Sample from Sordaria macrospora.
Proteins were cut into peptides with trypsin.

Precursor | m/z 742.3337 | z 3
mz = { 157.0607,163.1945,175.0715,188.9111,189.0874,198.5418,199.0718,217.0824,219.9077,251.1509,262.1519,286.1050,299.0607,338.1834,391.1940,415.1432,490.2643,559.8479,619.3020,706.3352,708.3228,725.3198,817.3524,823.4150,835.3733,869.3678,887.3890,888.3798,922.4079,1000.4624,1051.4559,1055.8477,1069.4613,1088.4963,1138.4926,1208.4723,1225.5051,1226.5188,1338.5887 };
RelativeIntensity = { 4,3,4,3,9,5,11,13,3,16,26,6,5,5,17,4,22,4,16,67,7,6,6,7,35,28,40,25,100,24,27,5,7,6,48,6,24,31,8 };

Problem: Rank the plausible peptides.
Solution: LHSSGSSSSGLSSESESEVESR
Estimated probability: 0.99

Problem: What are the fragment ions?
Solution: 262.1519: y2 +SR | 391.1940: y3 +E | 490.2643: y4 +V | 619.3020: y5 +E | 706.3352: y6 +S | 835.3733: y7 +E | 922.4079: y8 +S | 1051.4559: y9 +E | 1138.4926: y10 +S | 1225.5051: y11 +S | 1338.5887: y12 +L | 251.1509: b2 +LH | 338.1834: b3 +S | 887.3890: b10 | 1000.4624: b11 +L | 817.3524: y7-H2O | 1208.4723: y11-NH3 | 725.3198: b8-H2O | 869.3678: b10-H2O | 157.0607: int(SS-H2O) | 175.0715: int(SS) | 189.0874: int(SE-CO) | 199.0718: int(SE-H2O) | 217.0824: int(SE) | 1226.5188: y11 iso1

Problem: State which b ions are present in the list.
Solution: b2, b3, b10 and b11.

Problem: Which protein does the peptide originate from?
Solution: FCP1 homology domain-containing protein (SMACR_05530, A0A8S8ZTY0), residues 194 to 215.